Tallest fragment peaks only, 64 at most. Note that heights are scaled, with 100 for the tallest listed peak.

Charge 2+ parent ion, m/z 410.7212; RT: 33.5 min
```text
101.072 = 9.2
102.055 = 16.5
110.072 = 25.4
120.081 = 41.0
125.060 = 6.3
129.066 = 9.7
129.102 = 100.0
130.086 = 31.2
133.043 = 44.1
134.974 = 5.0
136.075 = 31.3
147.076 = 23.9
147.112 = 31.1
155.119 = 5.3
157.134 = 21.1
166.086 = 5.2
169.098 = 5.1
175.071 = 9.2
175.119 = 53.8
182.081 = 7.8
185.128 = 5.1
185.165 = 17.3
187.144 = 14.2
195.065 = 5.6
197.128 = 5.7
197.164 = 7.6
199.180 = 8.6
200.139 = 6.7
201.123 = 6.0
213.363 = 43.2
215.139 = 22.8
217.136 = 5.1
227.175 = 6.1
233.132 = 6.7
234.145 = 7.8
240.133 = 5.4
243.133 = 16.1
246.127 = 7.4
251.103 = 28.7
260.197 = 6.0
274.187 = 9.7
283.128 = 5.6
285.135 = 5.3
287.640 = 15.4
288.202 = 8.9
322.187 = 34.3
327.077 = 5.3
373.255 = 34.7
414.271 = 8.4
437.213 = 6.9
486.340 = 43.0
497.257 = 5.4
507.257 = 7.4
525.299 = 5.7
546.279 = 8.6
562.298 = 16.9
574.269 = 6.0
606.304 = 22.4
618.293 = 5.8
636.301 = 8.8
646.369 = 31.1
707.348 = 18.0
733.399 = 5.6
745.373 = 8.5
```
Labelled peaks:
mz,ion
175.119,y(1)
133.043,Imm-C(cam)
486.340,y(4)
373.255,y(3)
646.369,y(5)
147.076,a(2)
274.187,y(2)
175.071,b(2)
733.399,y(6)
Ranking:
1. SSC[Carbamidomethyl]LVVR: very high
Formula: C33H61N11O11S; Calculated monoisotopic mass: 819.4273 Da; Precursor error: +0.7 ppm; Share of listed intensity explained: 24%; Protein match: MKIAA4127 protein (Bltp3a, Q570Z6); Residues: 542-548; Protein's organism: Mus musculus; Neutral mass: 819.428 Da; Order taken from the database: none

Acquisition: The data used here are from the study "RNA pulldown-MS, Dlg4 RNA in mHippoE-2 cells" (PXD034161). The sample was obtained from Mus musculus. The peptides result from digestion with trypsin. Spectra were acquired on Q Exactive HF.